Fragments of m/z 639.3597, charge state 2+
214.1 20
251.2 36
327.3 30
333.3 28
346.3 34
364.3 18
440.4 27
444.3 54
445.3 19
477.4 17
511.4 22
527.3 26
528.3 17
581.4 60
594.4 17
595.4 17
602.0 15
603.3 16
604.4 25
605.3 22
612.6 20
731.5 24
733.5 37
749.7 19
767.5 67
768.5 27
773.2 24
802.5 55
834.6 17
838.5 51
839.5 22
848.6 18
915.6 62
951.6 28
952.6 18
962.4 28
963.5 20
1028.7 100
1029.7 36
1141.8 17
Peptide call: (+57.02)-VGIIAWHPTAR, probability 0.55
Peaks accounted for:
- b2, 214.1
- b3, 327.3
- b4, 440.4
- y4, 444.3
- y4 13C, 445.3
- b5, 511.4
- y5, 581.4
- y6, 767.5
- y6 13C, 768.5
- b7, 834.6
- y7, 838.5
- y7 13C, 839.5
- y8, 951.6
- y8 13C, 952.6

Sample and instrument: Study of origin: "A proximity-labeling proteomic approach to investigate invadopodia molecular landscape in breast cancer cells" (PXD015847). Origin (species): Homo sapiens. Recorded for this sample: strain: MDA-MB-231; material: cells; extract: avidin pulldown of biotinylated proteins. Enzymatic digestion was performed using trypsin. Tandem mass spectra were obtained on LTQ Orbitrap Velos. MS2 resolution: low (0.5 m/z tolerance).